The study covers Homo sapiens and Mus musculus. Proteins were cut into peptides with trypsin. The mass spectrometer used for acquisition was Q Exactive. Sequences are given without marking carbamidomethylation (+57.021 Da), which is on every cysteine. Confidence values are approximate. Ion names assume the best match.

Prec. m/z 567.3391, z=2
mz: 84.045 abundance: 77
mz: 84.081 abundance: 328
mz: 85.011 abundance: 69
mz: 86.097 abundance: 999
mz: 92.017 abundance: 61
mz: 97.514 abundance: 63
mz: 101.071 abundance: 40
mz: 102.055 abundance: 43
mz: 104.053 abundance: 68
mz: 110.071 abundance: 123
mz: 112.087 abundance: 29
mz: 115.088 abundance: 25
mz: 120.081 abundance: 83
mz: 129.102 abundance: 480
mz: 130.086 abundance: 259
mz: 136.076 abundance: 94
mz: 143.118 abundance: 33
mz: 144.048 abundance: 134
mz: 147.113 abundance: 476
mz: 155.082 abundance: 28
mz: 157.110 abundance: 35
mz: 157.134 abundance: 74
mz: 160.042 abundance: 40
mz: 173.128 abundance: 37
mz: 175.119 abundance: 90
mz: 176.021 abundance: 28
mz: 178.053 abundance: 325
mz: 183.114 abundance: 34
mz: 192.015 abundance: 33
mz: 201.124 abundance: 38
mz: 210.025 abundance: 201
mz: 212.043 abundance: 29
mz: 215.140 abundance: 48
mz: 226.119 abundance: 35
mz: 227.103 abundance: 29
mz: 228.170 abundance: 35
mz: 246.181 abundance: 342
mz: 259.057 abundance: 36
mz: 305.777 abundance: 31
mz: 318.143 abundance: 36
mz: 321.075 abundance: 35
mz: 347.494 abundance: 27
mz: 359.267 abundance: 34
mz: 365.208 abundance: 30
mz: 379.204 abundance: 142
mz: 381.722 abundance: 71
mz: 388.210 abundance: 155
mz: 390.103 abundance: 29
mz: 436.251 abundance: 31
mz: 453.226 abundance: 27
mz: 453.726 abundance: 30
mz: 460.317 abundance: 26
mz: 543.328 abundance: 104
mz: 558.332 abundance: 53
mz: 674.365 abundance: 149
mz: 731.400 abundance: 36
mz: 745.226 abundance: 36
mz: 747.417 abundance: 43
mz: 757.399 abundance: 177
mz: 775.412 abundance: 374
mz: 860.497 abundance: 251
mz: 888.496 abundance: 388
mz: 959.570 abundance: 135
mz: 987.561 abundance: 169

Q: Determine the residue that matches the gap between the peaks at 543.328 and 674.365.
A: The gap equals 131.037 and corresponds to methionine (M), which has a residue mass of 131.040.

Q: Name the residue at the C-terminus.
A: Lysine, symbol K.

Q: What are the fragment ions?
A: immonium L/I at 86.097 | y1-H2O at 129.102 | y1 at 147.113 | b8 at 888.496 | b7 at 775.412 | y2 at 246.181 | immonium K-NH3 at 84.081 | y1-NH3 at 130.086 | a8 at 860.497 | b7-H2O at 757.399 | b9 at 987.561 | b7²⁺ at 388.210 | b6 at 674.365 | b7-H2O²⁺ at 379.204 | a9 at 959.570 | b5 at 543.328 | immonium M at 104.053 | precursor-H2O²⁺ at 558.332 | internal-TI at 215.140 | a7 at 747.417 | internal-LS at 201.124 | internal-LS-CO at 173.128 | y2-H2O at 228.170 | y3 at 359.267 | internal-LS-H2O at 183.114 | immonium R-NH3 at 112.087 | y4 at 460.317

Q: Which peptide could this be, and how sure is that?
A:
- RLSSVMTIVK (0.99)

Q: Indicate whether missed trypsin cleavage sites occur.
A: 1 missed, following R1.